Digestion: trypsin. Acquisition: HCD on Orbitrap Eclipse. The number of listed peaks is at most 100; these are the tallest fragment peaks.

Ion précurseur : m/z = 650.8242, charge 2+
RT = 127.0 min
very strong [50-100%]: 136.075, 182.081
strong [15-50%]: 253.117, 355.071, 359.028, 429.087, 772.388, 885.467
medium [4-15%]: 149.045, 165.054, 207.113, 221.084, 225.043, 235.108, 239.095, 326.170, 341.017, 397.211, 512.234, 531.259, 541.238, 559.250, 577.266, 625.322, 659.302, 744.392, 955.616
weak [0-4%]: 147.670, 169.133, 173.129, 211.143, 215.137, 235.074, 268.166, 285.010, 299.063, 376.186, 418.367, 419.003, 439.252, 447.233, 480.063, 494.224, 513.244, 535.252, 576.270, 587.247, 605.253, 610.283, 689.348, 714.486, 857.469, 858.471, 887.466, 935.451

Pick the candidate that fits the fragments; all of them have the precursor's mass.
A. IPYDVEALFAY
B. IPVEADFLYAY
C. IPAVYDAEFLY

B, IPVEADFLYAY. b and y ions matched: 3 for A, 7 for B and 2 for C.

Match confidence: 99%
Fragment assignments:
136.075 → Y immonium
182.081 → y1
211.143 → b2
235.108 → y2-18
253.117 → y2
326.170 → internal-PVE
376.186 → internal-DFL
439.252 → b4
512.234 → internal-PVEAD
625.322 → b6
659.302 → internal-PVEADF
744.392 → a7
772.388 → b7
857.469 → a8
885.467 → b8